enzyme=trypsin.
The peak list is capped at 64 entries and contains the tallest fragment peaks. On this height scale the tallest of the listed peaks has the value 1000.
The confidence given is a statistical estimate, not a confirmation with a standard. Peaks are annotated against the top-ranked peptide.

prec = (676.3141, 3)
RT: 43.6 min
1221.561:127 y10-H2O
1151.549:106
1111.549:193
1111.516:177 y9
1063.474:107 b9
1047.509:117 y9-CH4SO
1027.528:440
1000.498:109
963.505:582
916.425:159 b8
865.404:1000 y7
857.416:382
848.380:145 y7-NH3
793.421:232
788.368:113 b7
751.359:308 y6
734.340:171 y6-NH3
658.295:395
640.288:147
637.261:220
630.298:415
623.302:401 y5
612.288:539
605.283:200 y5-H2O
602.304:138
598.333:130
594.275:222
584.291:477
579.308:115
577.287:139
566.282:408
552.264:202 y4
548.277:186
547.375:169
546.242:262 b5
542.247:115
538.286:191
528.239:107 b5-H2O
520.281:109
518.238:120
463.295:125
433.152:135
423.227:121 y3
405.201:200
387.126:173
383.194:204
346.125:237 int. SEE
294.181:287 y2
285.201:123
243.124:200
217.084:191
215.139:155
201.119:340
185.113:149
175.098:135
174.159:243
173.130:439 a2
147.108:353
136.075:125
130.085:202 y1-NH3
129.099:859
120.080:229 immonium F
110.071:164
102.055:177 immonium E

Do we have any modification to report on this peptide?
Yes. To report: oxidation on M9.

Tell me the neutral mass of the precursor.
Neutral mass: 2025.920 Da; formula: (m/z − 1.00728) × 3.

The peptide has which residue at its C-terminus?
Lysine (K)

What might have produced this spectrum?
LSSEEIEQM[+15.9949]VNQAEEFK
Match confidence: 99%
Next best: none in contention